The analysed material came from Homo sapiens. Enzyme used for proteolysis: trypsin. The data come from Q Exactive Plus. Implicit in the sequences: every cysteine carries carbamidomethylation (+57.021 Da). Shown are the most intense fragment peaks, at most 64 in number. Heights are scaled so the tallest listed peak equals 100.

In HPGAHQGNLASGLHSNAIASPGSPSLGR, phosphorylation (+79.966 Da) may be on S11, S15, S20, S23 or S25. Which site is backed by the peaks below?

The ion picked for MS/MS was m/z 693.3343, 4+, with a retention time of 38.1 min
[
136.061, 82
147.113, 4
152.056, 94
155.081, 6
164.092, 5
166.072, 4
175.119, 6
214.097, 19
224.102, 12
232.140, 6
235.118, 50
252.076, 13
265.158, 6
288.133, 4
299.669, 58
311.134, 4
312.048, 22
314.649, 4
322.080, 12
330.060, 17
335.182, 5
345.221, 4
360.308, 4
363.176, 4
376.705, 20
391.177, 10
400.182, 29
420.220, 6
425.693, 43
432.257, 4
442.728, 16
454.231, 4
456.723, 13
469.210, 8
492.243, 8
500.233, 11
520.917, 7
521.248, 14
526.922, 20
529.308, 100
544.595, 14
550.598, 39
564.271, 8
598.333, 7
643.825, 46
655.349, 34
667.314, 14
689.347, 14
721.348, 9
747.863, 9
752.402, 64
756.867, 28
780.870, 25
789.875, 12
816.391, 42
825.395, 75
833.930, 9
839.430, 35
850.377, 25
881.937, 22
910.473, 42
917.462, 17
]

Judged by y_5++ at 265.158, y_4 at 432.257 and y_5 at 529.308, the fit is to S23 and not to S25. Ion(s) y_8++ at 425.693 and y_8 at 850.377: match for S23, no match for S20. Placement on S23 fits y_8++ at 425.693, b_17+++ at 550.598 and b_17++ at 825.395; placement on S15 does not. The modified site is S23, giving HPGAHQGNLASGLHSNAIASPGS[+79.9663]PSLGR.

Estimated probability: 0.99
Peaks accounted for:
mz,ion
155.081,PG internal
175.119,y_1
232.140,y_2
235.118,b_2
265.158,y_5++
299.669,y_6-H3PO4++
314.649,b_6++
322.080,PGS[+79.9663] internal
335.182,a_4
345.221,y_3
363.176,b_4
376.705,y_8-H3PO4++
391.177,b_8-H2O++
400.182,b_8++
420.220,y_9-H3PO4++
425.693,y_8++
432.257,y_4
456.723,b_9++
469.210,y_9++
492.243,b_10++
500.233,b_5
526.922,b_16+++
529.308,y_5
550.598,b_17+++
564.271,b_12++
598.333,y_6-H3PO4
655.349,y_7-H3PO4
667.314,b_7-H2O
689.347,b_14++
752.402,y_8-H3PO4
780.870,b_16-H2O++
789.875,b_16++
816.391,b_17-H2O++
825.395,b_17++
839.430,y_9-H3PO4
850.377,y_8
881.937,b_18++
910.473,y_10-H3PO4
917.462,b_19++